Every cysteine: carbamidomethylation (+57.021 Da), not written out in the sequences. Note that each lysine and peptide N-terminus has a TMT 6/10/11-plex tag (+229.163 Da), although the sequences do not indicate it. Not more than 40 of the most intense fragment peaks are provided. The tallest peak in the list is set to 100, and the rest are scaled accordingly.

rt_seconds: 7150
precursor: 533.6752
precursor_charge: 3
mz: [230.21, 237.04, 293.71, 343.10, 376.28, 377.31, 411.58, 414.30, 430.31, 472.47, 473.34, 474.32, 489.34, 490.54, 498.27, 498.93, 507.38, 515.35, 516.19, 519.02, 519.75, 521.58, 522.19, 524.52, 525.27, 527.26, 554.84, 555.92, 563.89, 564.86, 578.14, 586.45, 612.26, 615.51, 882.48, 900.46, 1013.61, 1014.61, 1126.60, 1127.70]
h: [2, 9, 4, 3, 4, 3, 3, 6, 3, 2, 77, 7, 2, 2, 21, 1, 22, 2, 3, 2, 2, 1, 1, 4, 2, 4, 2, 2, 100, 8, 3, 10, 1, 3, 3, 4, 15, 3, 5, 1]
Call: IILDESIIPK
Posterior probability: 99%
Mass error: -1.4 ppm; Matched intensity: 81%; Backbone bonds with an ion: 4 of 9; Observed mass: 1598.004 Da
Peak identities: y(2)^2 (237.04), y(3)^2 (293.71), y(1) (376.28), y(2) (473.34), y(2) iso1 (474.32), b(7)-H2O^2 (498.27), b(7)^2 (507.38), b(8)^2 (563.89), y(3) (586.45), b(6)-H2O (882.48), b(6) (900.46), b(7) (1013.61), b(7) iso1 (1014.61), b(8) (1126.60), b(8) iso1 (1127.70)

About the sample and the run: The sample was sourced from Homo sapiens. Recorded for this sample: fraction: 17. The digest was prepared with trypsin. The fragmentation method was CID, and the measurements were made on Orbitrap Fusion Lumos. Fragment tolerance: 0.5 m/z.